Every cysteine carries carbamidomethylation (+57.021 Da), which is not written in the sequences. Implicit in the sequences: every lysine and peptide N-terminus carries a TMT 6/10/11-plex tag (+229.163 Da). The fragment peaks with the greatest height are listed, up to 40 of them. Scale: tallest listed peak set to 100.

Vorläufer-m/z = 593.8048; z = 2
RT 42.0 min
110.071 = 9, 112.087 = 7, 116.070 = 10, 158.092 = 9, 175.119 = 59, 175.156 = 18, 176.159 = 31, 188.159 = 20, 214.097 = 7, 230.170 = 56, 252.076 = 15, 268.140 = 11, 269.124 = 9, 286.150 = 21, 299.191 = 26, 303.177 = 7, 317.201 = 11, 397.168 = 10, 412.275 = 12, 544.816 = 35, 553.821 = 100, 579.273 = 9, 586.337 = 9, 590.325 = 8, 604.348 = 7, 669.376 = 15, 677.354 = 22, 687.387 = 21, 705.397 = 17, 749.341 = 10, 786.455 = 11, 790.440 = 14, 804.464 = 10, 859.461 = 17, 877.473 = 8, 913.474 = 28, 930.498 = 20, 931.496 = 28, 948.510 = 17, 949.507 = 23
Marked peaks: 175.119 y(1), 303.177 y(2), 590.325 y(5), 677.354 y(6), 790.440 y(7), 397.168 b(1), 158.092 y(1)-17, 286.150 y(2)-17, 412.275 b(2)-98, 579.273 b(3)-18, 586.337 b(4)-98, 687.387 b(5)-98, 786.455 b(6)-98, 544.816 precursor-98^2, 112.087 imm. R-17, 230.170 tag ion
Best hit: S(ph)ISSTVQR
Est. probability: 0.99
Modified residues: phosphorylation on S1
Mass error: -0.6 ppm
Matched intensity: 40%
Bonds covered: 5 of 7
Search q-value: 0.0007
Protein: Inactive rhomboid protein 2 (RHBDF2, Q6PJF5)
Taxon: Homo sapiens
Neutral mass: 1185.595 Da

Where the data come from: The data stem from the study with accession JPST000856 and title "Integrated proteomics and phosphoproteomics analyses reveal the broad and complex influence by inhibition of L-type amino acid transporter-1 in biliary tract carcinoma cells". The sample analysed here came from Homo sapiens. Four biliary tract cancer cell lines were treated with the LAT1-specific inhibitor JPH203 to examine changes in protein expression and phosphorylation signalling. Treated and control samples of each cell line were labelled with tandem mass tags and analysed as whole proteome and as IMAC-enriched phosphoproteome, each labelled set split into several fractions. The sample: strain: KKU-213; material: biliary tract cancer cells; extract: IMAC phosphopeptide enrichment. The proteins were cleaved with trypsin. Acquired on Q Exactive.